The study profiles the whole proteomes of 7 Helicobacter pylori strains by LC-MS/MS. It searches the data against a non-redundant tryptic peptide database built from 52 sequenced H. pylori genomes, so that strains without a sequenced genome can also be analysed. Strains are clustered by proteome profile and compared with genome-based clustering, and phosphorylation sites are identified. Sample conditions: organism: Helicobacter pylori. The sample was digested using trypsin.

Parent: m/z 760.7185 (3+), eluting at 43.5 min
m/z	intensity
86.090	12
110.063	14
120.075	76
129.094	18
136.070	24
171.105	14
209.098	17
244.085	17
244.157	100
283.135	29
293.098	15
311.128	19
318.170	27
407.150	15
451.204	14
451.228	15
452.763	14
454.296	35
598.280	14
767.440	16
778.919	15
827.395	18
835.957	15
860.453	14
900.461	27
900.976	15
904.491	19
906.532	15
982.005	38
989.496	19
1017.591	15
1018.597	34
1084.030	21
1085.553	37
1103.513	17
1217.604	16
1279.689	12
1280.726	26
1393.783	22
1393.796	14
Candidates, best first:
1. LGFYEN(deam)YLDFIHAELPLPK (confidence 0.60)
2. anything else (confidence 0.40)
Neutral mass: 2279.134 Da
Identified fragments: y8^2 452.763, y4 454.296, y14^2 835.957, y15^2 900.461, y16^2 982.005, y9 1017.591, y18^2 1084.030, y11 1279.689